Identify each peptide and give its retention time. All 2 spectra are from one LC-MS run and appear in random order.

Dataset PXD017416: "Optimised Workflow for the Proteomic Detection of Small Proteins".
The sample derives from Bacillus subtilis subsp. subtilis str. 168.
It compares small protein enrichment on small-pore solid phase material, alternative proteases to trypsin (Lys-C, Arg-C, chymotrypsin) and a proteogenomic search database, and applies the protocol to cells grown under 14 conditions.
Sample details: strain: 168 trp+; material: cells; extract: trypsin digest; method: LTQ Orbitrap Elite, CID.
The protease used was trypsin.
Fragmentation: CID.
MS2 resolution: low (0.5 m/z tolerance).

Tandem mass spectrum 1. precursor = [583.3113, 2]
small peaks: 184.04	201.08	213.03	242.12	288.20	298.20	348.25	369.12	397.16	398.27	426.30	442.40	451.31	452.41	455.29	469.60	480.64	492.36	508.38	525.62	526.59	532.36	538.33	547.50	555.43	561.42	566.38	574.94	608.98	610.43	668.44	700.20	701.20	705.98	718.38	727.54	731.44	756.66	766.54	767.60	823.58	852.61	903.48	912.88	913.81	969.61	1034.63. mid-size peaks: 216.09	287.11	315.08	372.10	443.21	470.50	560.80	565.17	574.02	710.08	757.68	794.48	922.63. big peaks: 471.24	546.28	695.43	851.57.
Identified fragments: 695.43 y5, 794.48 y6 +V, 851.57 y7 +G, 426.30 y7²⁺, 922.63 y8 +A, 315.08 b2 +[Carbamidomethyl]-WA, 372.10 b3 +G, 471.24 b4 +V, 216.09 a1, 287.11 a2, 443.21 a4, 574.02 prec-H2O²⁺, 852.61 y7 M+1
Potential peptides:
1. [Carbamidomethyl]-WAGVPFYIR (very likely, 90%)
Recorded at 114.5 min

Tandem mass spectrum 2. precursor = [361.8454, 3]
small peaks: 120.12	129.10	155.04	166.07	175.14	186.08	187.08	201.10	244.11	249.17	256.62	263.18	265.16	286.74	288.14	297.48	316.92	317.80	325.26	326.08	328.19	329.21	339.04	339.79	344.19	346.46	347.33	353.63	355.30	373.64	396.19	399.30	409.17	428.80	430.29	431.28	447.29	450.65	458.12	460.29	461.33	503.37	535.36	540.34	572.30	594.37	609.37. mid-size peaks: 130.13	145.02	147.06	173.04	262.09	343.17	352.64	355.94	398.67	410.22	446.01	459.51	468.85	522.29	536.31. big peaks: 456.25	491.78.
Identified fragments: 166.07 y1 +F, 265.16 y2 +V, 572.30 y5 +LGH, 355.30 y6²⁺ +H, 398.67 y7²⁺ +S, 456.25 y8²⁺ +D, 491.78 y9²⁺ +A, 173.04 b2 +TA, 288.14 b3 +D, 256.62 b5²⁺ +SH, 410.22 b8²⁺ +LGH, 145.02 a2, 459.51 b9²⁺ or y4, 120.12 Imm-F
Potential peptides:
1. TADSHLGHVF (near certain, 99%)
Recorded at 43.7 min